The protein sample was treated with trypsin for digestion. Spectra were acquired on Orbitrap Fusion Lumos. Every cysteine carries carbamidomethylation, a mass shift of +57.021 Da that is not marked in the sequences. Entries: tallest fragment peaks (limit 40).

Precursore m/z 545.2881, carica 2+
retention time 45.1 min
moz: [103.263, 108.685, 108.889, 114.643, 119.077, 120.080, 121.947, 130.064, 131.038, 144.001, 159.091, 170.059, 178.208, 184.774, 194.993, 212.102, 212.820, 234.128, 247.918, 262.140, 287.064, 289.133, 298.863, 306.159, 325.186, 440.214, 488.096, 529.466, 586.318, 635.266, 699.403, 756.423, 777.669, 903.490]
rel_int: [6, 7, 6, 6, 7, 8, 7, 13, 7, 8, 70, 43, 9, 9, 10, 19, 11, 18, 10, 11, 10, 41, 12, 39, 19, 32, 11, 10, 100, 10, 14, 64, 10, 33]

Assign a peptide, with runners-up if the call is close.
WFGLPNIDK
How sure: firm

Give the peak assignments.
* 120.080 = Imm-F
* 159.091 = Imm-W
* 212.102 = int. PN
* 262.140 = y2
* 306.159 = a2
* 325.186 = int. LPN
* 440.214 = int. PNID
* 586.318 = y5
* 699.403 = y6
* 756.423 = y7
* 903.490 = y8

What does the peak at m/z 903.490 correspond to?
The identity of the m/z 903.490 peak is y8: the last 8 residues (FGLPNIDK), charge 1+.

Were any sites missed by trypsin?
No missed sites.